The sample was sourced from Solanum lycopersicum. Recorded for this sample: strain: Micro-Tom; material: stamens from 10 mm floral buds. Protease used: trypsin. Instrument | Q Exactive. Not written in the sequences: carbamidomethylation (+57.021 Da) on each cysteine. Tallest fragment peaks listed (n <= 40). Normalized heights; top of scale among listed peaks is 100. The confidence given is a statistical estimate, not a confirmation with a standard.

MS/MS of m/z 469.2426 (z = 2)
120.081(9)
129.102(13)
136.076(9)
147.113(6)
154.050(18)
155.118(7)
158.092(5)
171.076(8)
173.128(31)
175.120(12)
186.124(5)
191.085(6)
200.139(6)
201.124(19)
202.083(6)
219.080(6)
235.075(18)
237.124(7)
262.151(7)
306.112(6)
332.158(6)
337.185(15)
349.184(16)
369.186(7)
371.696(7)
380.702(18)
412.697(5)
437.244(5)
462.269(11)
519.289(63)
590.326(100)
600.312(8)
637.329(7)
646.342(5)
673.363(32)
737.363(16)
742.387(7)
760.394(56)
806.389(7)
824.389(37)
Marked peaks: 175.120: y1, 262.151: y2, 349.184: y3, 462.269: y4, 519.289: y5, 590.326: y6, 737.363: y7, 369.186: y7++, 824.389: y8, 412.697: y8++, 201.124: b2, 158.092: y1-NH3, 332.158: y3-NH3, 673.363: y7-CH4SO, 337.185: y7-CH4SO++, 760.394: y8-CH4SO, 806.389: y8-H2O, 380.702: y8-CH4SO++, 173.128: a2, 437.244: precursor-CH4SO++, 191.085: internal-M(ox)A-CO, 219.080: internal-M(ox)A, 235.075: internal-SM(ox), 306.112: internal-SM(ox)A
Best hit: ISM(ox)AGLSSR - 99%
Precursor mass error: +0.8 ppm
Matched intensity: 80%
Cleavages seen: 8 of 8
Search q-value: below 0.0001
Stretches of unproven order: none